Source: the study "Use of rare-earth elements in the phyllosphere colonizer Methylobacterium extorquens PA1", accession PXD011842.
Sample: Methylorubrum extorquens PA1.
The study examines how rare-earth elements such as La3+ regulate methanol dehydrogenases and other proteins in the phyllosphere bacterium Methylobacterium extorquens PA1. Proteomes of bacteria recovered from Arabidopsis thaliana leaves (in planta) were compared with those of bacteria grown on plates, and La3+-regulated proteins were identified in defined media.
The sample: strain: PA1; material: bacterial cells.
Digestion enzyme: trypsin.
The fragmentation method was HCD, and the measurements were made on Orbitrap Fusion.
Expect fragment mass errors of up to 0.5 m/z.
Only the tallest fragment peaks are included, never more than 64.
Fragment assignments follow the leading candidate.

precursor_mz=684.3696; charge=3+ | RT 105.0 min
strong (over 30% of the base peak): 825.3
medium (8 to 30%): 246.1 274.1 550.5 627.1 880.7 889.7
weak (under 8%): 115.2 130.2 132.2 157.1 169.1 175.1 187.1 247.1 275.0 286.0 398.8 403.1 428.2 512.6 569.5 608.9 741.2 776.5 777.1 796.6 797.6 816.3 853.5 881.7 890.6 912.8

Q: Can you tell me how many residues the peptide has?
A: Length: 18 residues.

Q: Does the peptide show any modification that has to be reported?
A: Modifications to report: none.

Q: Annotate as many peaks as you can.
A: y1 +R (175.1) | y4 +GPV (428.2) | y7 +RLV (796.6) | y7++ (398.8) | y10++ +ILD (569.5) | y11++ +D (627.1) | y13++ +LD (741.2) | y14++ +A (776.5) | y15++ +P (825.3) | y15+++ (550.5) | b3 +SWE (403.1) | y1-H2O (157.1) | a2 (246.1) | b2 or y2 (274.1) | b16-H2O++ or y16-H2O++ (880.7) | y16++ or b16++ (889.7) | y7 isotope (797.6)

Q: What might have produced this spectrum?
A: SWEPALDDILDRLVGPVR
P(correct): 0.99

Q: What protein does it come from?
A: dTDP-4-dehydrorhamnose reductase (rfbD, A0AAX3WPJ2), residues 277 to 294.

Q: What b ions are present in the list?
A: b3.